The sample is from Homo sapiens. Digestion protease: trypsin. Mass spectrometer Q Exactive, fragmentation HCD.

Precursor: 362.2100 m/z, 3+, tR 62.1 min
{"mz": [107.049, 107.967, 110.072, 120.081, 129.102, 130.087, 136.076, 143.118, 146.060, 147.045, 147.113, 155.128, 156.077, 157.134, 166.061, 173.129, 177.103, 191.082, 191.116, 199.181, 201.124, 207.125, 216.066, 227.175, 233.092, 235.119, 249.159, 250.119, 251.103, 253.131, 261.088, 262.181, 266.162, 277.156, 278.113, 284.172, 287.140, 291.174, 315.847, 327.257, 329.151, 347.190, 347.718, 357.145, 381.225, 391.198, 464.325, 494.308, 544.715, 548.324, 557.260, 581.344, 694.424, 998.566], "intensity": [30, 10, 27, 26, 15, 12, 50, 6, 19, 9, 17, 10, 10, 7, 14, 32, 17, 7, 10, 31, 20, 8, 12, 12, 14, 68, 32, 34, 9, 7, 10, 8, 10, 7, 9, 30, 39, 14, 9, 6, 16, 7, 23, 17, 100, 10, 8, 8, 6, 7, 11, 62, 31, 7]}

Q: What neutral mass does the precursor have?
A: Take the m/z, subtract 1.00728, multiply what remains by 3, and you get 1083.608 Da.

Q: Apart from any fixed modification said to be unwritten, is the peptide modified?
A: Nope.

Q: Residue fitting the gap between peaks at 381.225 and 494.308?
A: Gap 113.083: leucine or isoleucine (L/I), residue mass 113.084.

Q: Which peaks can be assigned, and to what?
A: imm H (110.072), y1-H2O (129.102), y1-NH3 (130.087), imm Y (136.076), y1 (147.113), internal LS-CO (173.129), y3 2+ (191.116), internal LL-CO (199.181), internal LS (201.124), internal PH-CO (207.125), internal LL (227.175), internal PH (235.119), internal YL-CO (249.159), a2 (250.119), b2-NH3 (261.088), y2-H2O (266.162), internal YL (277.156), b2 (278.113), y2 (284.172), y5 2+ (291.174), y6 2+ (347.718), y3 (381.225), b3 (391.198), y4 (494.308), y5 (581.344), y6 (694.424)

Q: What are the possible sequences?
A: {"NYLLSLPHK": "99%"}

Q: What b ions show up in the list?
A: b2 and b3.